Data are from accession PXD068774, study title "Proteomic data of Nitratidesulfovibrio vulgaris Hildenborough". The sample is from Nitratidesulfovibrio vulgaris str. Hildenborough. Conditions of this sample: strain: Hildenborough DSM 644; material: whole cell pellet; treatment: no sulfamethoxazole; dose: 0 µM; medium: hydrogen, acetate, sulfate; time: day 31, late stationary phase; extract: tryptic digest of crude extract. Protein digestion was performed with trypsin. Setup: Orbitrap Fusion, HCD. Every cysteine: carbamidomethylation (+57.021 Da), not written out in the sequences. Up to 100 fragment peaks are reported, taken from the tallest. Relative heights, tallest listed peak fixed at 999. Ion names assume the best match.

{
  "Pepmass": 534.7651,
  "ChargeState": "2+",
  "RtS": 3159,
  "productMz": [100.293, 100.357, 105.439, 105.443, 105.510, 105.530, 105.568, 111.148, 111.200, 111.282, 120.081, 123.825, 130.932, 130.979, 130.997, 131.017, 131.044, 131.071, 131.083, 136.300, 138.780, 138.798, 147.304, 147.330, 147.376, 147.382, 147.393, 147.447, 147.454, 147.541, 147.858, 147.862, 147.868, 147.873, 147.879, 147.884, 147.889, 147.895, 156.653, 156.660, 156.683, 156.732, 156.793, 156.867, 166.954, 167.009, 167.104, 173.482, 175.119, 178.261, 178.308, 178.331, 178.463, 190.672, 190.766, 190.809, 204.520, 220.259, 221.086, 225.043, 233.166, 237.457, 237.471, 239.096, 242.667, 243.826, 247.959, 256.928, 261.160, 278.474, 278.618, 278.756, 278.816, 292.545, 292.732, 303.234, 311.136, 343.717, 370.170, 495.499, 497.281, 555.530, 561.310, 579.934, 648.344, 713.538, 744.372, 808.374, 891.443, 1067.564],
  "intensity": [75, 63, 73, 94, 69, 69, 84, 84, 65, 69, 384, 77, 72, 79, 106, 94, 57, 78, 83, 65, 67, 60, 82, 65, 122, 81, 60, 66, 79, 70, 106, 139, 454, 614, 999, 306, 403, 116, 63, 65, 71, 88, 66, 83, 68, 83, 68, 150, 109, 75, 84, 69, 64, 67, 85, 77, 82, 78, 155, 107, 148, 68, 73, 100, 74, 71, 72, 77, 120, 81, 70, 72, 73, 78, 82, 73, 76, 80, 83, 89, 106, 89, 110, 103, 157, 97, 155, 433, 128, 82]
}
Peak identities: 120.081 -> Imm-F, 233.166 -> a2, 261.160 -> b2, 561.310 -> y5, 648.344 -> y6, 744.372 -> y7-CH4SO, 808.374 -> y7, 891.443 -> y8-CH4SO
Peptide candidates:
* IFCSPM(+15.99)GLK [0.90]
PTMs: oxidation on M6 | Molecular formula: C47H77N11O13S2 | Monoisotopic mass: 1067.5144 Da | Error: +1.2 ppm | Bond coverage: 3 of 8 | Order not shown by the fragments: I1-F2, P5-K9